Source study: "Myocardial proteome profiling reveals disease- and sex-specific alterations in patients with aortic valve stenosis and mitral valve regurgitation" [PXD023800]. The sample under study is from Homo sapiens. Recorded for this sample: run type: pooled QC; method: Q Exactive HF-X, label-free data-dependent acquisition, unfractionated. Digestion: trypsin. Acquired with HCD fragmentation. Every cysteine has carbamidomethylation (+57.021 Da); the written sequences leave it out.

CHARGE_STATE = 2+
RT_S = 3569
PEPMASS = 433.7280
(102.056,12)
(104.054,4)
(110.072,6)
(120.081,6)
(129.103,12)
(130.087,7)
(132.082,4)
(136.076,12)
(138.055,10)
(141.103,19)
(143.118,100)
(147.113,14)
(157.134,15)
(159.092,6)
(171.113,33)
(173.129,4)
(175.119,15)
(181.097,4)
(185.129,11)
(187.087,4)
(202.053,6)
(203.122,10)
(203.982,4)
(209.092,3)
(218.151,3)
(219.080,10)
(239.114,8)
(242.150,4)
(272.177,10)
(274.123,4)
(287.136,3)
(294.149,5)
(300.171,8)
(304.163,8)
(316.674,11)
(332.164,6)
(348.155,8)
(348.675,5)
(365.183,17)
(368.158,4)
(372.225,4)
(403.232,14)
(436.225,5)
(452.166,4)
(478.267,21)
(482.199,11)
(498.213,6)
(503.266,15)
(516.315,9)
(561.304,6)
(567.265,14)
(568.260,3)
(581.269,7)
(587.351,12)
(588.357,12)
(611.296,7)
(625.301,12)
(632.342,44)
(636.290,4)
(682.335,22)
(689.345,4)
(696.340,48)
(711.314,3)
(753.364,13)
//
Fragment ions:
y1	147.11
y2	365.18
y3	478.27
y4	625.30
y5	696.34
y5(2+)	348.68
b2	171.11
b3	242.15
y1-H2O	129.10
y1-NH3	130.09
y2-NH3	348.16
y4-CH4SO	561.30
y5-CH4SO	632.34
y5-CH4SO(2+)	316.67
a2	143.12
internal AM[Oxidation]L	332.16
immonium M	104.05
immonium W	159.09
Proposed peptides:
1) AVAM[Oxidation]LW[Dioxidation]K (0.90)
Error: +5.4 ppm; Intensity explained: 49%; Cleavages seen: 5 of 6; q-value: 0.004; Protein's organism: Homo sapiens; Precursor neutral mass: 865.441 Da